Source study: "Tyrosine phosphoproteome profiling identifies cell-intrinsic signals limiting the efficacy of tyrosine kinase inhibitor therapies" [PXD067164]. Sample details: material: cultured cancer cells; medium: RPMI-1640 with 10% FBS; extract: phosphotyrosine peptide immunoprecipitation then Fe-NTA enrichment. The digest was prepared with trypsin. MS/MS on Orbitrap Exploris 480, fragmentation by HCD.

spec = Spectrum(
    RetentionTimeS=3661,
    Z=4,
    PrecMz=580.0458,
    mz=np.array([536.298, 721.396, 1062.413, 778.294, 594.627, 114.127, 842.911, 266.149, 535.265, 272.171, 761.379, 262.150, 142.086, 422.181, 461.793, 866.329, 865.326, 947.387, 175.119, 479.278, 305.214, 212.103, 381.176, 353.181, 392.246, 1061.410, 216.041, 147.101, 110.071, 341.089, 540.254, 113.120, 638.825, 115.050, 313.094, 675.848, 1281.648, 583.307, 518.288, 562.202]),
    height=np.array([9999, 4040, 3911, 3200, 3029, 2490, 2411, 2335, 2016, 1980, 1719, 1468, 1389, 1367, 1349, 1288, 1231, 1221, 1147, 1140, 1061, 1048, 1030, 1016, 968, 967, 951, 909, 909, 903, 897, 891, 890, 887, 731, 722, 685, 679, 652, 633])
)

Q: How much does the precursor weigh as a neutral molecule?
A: The value is 2316.154 Da, the product of (m/z − 1.00728) and 4.

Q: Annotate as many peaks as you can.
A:
mz,ion
175.119,y1 +R
272.171,y2 +P
461.793,y5++ +FAK(+304.21)
583.307,y6++ +Y(+79.97)
675.848,y8++ +GQ
761.379,y11++ +GGG
842.911,y12++ +Y
594.627,y13+++ +P
392.246,b1 +(+304.21)-S
479.278,b2 +S
536.298,b3 +G
638.825,y7-NH3++
518.288,b3-H2O
115.050,GG internal
216.041,Y(ph) immonium
305.214,tag ion

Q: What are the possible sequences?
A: (+304.21)-SSGPYGGGGQY(+79.97)FAK(+304.21)PR, high, 99%

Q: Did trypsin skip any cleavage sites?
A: Missed sites: 0.

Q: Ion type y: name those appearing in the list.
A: y1, y2, y5, y6, y8, y11, y12 and y13.